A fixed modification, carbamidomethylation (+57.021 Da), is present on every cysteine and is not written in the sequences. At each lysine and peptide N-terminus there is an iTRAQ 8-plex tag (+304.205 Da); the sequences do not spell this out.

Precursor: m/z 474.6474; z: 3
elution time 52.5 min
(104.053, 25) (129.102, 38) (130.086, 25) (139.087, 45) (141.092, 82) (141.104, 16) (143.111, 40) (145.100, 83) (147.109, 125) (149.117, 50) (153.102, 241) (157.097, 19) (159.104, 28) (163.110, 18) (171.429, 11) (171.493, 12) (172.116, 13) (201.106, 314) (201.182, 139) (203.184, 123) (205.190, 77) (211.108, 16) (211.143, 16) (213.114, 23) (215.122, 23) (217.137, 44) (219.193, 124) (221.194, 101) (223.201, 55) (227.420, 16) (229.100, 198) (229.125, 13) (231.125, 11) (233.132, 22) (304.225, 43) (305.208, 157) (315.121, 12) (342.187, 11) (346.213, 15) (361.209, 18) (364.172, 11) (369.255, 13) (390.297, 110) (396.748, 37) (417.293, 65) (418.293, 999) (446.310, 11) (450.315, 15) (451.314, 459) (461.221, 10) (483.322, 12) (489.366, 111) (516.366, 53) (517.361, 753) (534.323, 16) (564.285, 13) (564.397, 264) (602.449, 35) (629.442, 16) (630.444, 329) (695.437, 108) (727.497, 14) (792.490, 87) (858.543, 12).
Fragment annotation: y1 = 451.31; y2 = 564.40; y3 = 695.44; y4 = 792.49; y4 2+ = 396.75; b1 = 418.29; b2 = 517.36; b3 = 630.44; b4 = 727.50; b5 = 858.54; a1 = 390.30; a2 = 489.37; a3 = 602.45; int. PM-CO = 201.11; int. LP = 211.14; int. PM = 229.10; Imm-M = 104.05; whole tag = 305.21
Leading candidate: LVLPMIK
Confidence: almost certain
PTMs: only the fixed ones; Molecular formula: C53[13C]14H120N14[15N]2O14S; Calculated monoisotopic mass: 1420.9301 Da; Mass error: -6.8 ppm; Matched intensity: 67%; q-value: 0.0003; Observed mass: 1420.920 Da; Stretches of unproven order: none

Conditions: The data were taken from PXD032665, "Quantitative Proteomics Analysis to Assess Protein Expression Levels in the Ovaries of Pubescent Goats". The analysed material came from Capra hircus. Proteolytic enzyme: trypsin. The instrument in this experiment was Q Exactive HF.